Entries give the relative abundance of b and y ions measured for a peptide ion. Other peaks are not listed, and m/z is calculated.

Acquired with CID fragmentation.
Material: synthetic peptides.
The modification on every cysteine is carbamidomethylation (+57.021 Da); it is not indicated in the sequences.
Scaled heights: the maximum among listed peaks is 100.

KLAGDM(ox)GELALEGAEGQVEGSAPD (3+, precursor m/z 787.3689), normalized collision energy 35
231.098 6 y2
242.186 1 b2
243.140 1 b5^2
302.135 1 y3
313.223 1 b3
345.168 1 b7^2
370.245 1 b4
389.167 1 y4
446.188 1 y5
466.231 1 b9^2
485.272 1 b5
558.292 1 b11^2
575.231 2 y6
632.307 1 b6
651.324 2 b13^2
674.299 3 y7
686.842 4 b14^2
689.329 1 b7
751.364 14 b15^2
802.358 1 y8
818.371 1 b8
843.904 2 b17^2
859.379 3 y9
893.438 5 b18^2
931.455 1 b9
957.959 4 b19^2
986.470 3 b20^2
988.422 3 y10
1002.492 1 b10
1029.986 8 b21^2
1059.459 3 y11
1065.505 100 b22^2
1115.577 2 b11
1116.480 4 y12
1244.619 1 b12
1245.523 1 y13
1301.641 1 b13
1358.607 1 y14
1372.678 1 b14
1429.644 1 y15
1501.720 1 b15
1542.728 1 y16
1558.742 1 b16
1990.855 1 y20

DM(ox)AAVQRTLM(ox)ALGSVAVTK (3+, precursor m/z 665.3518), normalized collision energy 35
248.160 9 y2
259.171 1 y5^2
263.070 8 b2
331.198 1 y7^2
334.107 9 b3
347.229 12 y3
394.690 1 b7^2
405.144 12 b4
418.266 14 y4
423.258 1 y9^2
445.213 4 b8^2
496.776 5 y10^2
501.755 6 b9^2
504.212 9 b5
517.334 13 y5
553.318 9 y11^2
575.273 36 b10^2
604.366 31 y6
610.792 100 b11^2
632.271 9 b6
661.388 1 y7
667.334 1 b12^2
681.892 17 y13^2
695.844 37 b13^2
739.361 17 b14^2
745.922 48 y14^2
774.472 19 y8
788.372 8 b7
788.895 8 b15^2
795.456 61 y15^2
824.413 34 b16^2
830.974 36 y16^2
845.509 17 y9
866.493 63 y17^2
873.948 21 b17^2
889.420 5 b8
924.471 15 b18^2
992.544 15 y10
1002.504 7 b9
1105.629 1 y11
1149.539 1 b10
1206.676 1 y12
1220.576 1 b11
1333.660 1 b12
1390.682 1 b13
1477.714 1 b14
1576.782 1 b15

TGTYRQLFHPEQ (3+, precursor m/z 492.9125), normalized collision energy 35
147.076 16 y1
159.076 10 b2
260.124 8 b3
276.119 1 y2
290.148 2 b5^2
329.153 2 y5^2
354.177 3 b6^2
373.172 64 y3
385.695 3 y6^2
410.719 15 b7^2
423.187 5 b4
449.725 4 y7^2
484.253 25 b8^2
510.231 5 y4
527.775 10 y8^2
552.783 40 b9^2
579.289 2 b5
601.309 11 b10^2
609.307 81 y9^2
657.299 100 y5
659.831 96 y10^2
665.831 64 b11^2
688.341 61 y11^2
707.347 2 b6
770.383 6 y6
820.431 1 b7
898.442 1 y7
967.500 2 b8
1104.558 1 b9

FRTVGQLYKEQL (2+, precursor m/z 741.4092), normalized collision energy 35
260.160 4 y2
304.177 5 b2
345.190 1 b6^2
389.203 4 y3
397.226 1 y6^2
401.732 1 b7^2
405.224 5 b3
461.256 1 y7^2
483.264 1 b8^2
489.766 1 y8^2
504.293 10 b4
517.298 25 y4
539.301 1 y9^2
547.311 3 b9^2
561.314 6 b5
589.824 2 y10^2
611.833 63 b10^2
667.875 8 y11^2
675.862 81 b11^2
680.361 20 y5
689.373 29 b6
793.445 8 y6
802.457 57 b7
921.504 2 y7
965.520 100 b8
978.525 8 y8
1077.594 5 y9
1093.615 69 b9
1178.642 6 y10
1222.658 35 b10
1334.743 1 y11
1350.716 1 b11

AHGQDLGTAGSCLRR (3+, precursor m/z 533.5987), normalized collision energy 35
166.114 1 y2^2
175.119 1 y1
197.595 1 b4^2
209.103 10 b2
222.656 1 y3^2
255.109 1 b5^2
266.125 1 b3
302.671 1 y4^2
311.651 1 b6^2
331.220 1 y2
340.162 1 b7^2
346.187 1 y5^2
374.698 1 y6^2
390.685 1 b8^2
394.183 1 b4
410.216 1 y7^2
444.304 1 y3
454.715 1 b10^2
460.740 1 y8^2
489.251 2 y9^2
498.231 1 b11^2
509.210 2 b5
545.793 8 y10^2
578.246 1 b12^2
603.306 3 y11^2
604.335 1 y4
622.294 1 b6
667.336 6 y12^2
679.316 1 b7
691.367 1 y5
695.846 100 y13^2
712.839 1 b14^2
748.388 1 y6
764.376 1 y14^2
780.363 1 b8
819.425 1 y7
851.401 1 b9
908.422 1 b10
920.473 1 y8
977.495 1 y9
995.454 1 b11
1090.579 1 y10
1155.485 1 b12
1268.569 1 b13

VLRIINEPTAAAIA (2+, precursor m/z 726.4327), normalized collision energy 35
203.139 1 y2
274.176 1 y3
345.213 1 y4
369.261 2 b3
416.250 1 y5
468.287 1 b8^2
482.345 1 b4
517.298 1 y6
518.811 1 b9^2
554.330 1 b10^2
589.848 15 b11^2
595.429 4 b5
614.351 6 y7
620.356 1 y12^2
625.367 67 b12^2
676.898 1 y13^2
681.909 100 b13^2
709.472 6 b6
743.393 1 y8
838.515 10 b7
857.436 2 y9
935.567 1 b8
970.520 1 y10
1036.615 2 b9
1083.604 2 y11
1107.652 4 b10
1178.689 6 b11
1239.706 1 y12
1249.726 14 b12
1362.810 1 b13

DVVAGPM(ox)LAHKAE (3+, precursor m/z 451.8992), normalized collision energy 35
148.060 7 y1
174.100 1 y3^2
215.103 21 b2
219.098 1 y2
278.148 1 y5^2
314.171 10 b3
347.193 2 y3
385.208 9 b4
408.208 5 y7^2
442.230 24 b5
456.734 2 y8^2
484.251 1 y4
485.245 27 y9^2
520.763 45 y10^2
539.282 3 b6
555.289 2 y5
568.300 1 b11^2
570.298 100 y11^2
603.819 15 b12^2
619.832 2 y12^2
668.373 1 y6
686.318 1 b7
799.402 1 b8
815.408 1 y7
870.439 1 b9
912.461 1 y8
969.482 1 y9
1007.498 1 b10

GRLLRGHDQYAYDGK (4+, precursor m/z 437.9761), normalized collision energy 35
147.113 3 y1
164.111 1 b3^2
199.471 1 b5^3
204.134 26 y2
214.130 1 b2
218.478 1 b6^3
241.616 2 y4^2
264.165 1 b7^3
277.134 2 y5^2
302.507 11 b8^3
319.161 6 y3
327.214 1 b3
345.193 49 b9^3
358.666 5 y6^2
395.743 24 b7^2
399.548 31 b10^3
423.227 11 b11^3
440.298 1 b4
453.257 49 b8^2
477.581 3 b12^3
480.209 2 y8^2
482.225 27 y4
512.592 1 y13^3
515.923 100 b13^3
517.286 51 b9^2
534.931 6 b14^3
548.738 15 y9^2
553.262 27 y5
564.625 2 y14^3
577.249 1 y10^2
598.818 23 b10^2
634.336 28 b11^2
653.421 1 b6
655.300 1 y11^2
711.842 1 y12^2
715.868 3 b12^2
716.325 20 y6
768.384 1 y13^2
790.479 1 b7
844.384 1 y7
846.434 1 y14^2
905.506 1 b8
959.411 1 y8
1096.469 1 y9

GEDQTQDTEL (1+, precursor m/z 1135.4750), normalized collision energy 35
362.192 1 y3
430.157 2 b4
477.219 1 y4
531.205 6 b5
605.278 10 y5
659.263 13 b6
706.325 9 y6
774.290 23 b7
834.384 3 y7
875.338 45 b8
949.411 5 y8
1004.380 100 b9
1078.453 1 y9